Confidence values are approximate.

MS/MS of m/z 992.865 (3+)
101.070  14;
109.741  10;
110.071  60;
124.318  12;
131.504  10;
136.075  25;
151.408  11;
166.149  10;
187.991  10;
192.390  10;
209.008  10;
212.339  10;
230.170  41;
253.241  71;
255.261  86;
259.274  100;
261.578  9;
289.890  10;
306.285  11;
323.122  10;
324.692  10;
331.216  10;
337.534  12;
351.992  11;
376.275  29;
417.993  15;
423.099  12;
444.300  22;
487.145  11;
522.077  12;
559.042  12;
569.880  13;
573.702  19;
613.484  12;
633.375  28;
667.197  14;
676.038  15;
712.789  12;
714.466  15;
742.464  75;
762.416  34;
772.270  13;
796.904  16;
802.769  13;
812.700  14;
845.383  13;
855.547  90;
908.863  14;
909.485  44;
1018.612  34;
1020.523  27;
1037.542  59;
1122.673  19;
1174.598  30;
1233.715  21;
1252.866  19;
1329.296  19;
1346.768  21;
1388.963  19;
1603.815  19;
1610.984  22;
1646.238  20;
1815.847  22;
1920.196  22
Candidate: (tmt)-TLIGQLYSQLNVDQHQFEQEK(tmt)
Posterior probability: 0.99
Modifications: a TMT 6/10/11-plex tag on the N-terminus and a TMT 6/10/11-plex tag on K21; Molecular formula: C127[13C]8H212N32[15N]2O41; Explained intensity: 42%; From protein: Calcium uniporter protein (MGAL_10B070744, A0A8B6EVC3); Location: 164-184; Organism: Mytilus galloprovincialis
Fragment assignments: {"101.070": "Imm-Q", "110.071": "Imm-H", "136.075": "Imm-Y", "230.170": "intact tag", "331.216": "b1", "376.275": "y1", "444.300": "b2", "633.375": "y3", "714.466": "a5", "742.464": "b5", "762.416": "y4", "855.547": "b6", "909.485": "y5", "1018.612": "b7", "1020.523": "y6-17", "1037.542": "y6", "1174.598": "y7"}

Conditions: The sample was prepared from Mytilus galloprovincialis. Conditions of this sample: run type: fraction series; material: gills; mixed conditions: control, solvent control (acetone) and TDCPP 10 µg/L at 7 and 28 days; extract: high pH reversed-phase peptide fraction; fraction: fraction 7. The digest was prepared with trypsin. These spectra were measured on LTQ Orbitrap Elite.